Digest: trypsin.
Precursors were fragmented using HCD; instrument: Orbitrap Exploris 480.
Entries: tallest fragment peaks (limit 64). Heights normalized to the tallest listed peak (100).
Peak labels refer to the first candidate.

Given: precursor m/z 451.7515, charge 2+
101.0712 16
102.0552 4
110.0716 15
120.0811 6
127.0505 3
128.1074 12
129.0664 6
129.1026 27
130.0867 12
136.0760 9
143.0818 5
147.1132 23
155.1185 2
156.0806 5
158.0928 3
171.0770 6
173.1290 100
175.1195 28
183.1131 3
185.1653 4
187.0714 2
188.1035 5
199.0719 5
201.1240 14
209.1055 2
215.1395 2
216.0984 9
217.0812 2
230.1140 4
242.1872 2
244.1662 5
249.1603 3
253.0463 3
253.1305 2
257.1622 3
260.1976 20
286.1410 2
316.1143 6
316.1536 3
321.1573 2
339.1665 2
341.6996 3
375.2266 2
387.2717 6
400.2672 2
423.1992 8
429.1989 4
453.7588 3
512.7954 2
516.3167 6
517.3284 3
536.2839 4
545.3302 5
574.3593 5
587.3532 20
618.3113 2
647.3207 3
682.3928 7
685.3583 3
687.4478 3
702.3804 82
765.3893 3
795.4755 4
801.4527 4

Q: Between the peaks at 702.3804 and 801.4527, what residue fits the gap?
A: The interval measures 99.0723 and matches valine (V), residue mass 99.0684.

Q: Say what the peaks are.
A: 175.12 = y1 | 387.27 = y3 | 516.32 = y4 | 587.35 = y5 | 702.38 = y6 | 801.45 = y7 | 201.12 = b2 | 316.15 = b3 | 158.09 = y1-NH3 | 257.16 = y2-NH3 | 685.36 = y6-NH3 | 183.11 = b2-H2O | 173.13 = a2 | 187.07 = internal DA | 286.14 = internal VDA | 316.11 = internal DAE | 429.20 = internal DAEL | 102.06 = immonium E

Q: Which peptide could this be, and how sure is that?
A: TVDAELVR
Confidence in the match: 0.99
Another precursor seems to contribute: NTDTQIHAVDLK, charge 3, m/z 452.24; its peaks: 147.11 = y1 | 216.10 = b2 | 260.20 = y2 | 375.23 = y3 | 545.33 = y5 | 682.39 = y6 | 795.48 = y7